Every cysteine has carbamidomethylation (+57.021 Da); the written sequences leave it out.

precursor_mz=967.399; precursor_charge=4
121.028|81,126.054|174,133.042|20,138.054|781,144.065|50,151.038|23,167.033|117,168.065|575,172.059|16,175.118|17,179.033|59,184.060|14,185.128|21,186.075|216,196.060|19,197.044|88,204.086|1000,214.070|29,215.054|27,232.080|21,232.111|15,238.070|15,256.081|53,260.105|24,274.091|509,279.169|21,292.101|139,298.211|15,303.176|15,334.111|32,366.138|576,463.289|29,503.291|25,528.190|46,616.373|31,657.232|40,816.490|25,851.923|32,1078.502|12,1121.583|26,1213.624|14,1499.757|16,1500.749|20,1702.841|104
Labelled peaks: [(175.118, "y1 +R"), (303.176, "y2 +Q"), (503.291, "y4 +TV"), (616.373, "y5 +L"), (816.490, "y7 +SI"), (260.105, "b2 +CV"), (133.042, "a1"), (232.111, "a2"), (138.054, "ox HexNAc fragment"), (144.065, "ox HexNAc fragment"), (168.065, "ox HexNAc-2H2O"), (186.075, "ox HexNAc-H2O"), (204.086, "ox HexNAc"), (274.091, "ox NeuAc-H2O"), (292.101, "ox NeuAc"), (366.138, "ox HexHexNAc"), (528.190, "ox Hex2HexNAc"), (657.232, "ox HexHexNAcNeuAc"), (851.923, "Y1++"), (1499.757, "Y0"), (1702.841, "Y1"), (1500.749, "Y0 13C")]
Leading candidate: CVYN(HexNAc4Hex6NeuAc2)FSILTVQR
Reliability: highly likely
Alternative assignments: n/a
Chemical formula: C157H252N24O85S
Calculated monoisotopic mass: 3865.5855 Da
Share of listed intensity explained: 83%
Protein: Lipocalin/cytosolic fatty-acid binding domain-containing protein (LOC100050100, A0A9L0RPN5)

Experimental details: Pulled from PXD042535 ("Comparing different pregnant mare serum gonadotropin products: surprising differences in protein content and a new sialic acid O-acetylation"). Species: Equus caballus. Experimental condition: material: pregnant mare serum gonadotropin product; product: company B. Digestion: trypsin. Acquisition instrument: Q Exactive.